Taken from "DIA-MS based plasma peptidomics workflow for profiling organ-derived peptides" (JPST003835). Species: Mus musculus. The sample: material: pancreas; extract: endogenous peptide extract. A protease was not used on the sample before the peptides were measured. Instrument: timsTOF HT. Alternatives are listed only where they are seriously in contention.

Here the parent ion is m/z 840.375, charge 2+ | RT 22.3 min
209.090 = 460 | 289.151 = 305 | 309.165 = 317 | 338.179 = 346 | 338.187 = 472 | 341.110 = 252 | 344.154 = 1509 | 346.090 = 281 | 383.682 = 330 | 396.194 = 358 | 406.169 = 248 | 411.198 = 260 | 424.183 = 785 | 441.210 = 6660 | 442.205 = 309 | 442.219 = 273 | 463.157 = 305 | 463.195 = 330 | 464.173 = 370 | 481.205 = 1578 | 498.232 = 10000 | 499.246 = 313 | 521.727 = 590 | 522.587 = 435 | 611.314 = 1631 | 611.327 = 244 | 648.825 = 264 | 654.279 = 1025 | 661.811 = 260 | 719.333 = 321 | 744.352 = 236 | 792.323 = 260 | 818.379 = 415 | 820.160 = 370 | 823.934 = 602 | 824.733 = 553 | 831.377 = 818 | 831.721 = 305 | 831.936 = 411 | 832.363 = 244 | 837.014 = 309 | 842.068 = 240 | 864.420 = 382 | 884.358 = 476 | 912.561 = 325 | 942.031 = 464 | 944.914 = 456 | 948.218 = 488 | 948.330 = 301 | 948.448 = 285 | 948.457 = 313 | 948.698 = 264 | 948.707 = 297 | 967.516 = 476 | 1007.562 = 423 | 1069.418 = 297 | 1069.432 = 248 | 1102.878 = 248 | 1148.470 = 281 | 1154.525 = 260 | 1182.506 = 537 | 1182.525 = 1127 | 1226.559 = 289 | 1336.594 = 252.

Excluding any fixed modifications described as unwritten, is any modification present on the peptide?
Yes. The peptide carries the following: cyclisation to pyroglutamate on the N-terminus.

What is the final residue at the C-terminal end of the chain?
The residue is asparagine (N).

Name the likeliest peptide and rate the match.
[-17.0265]-QNGKDQNDWIGPPNN
Match probability: 99%
Other possibilities: none close

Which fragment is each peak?
344.15 y(3), 411.20 b(4), 424.18 y(4)-NH3, 441.21 y(4), 481.21 y(5)-NH3, 498.23 y(5), 611.31 y(6), 654.28 b(6), 831.38 parent-H2O++, 1069.43 b(9), 1154.53 y(10), 1182.53 b(10), 1336.59 b(12)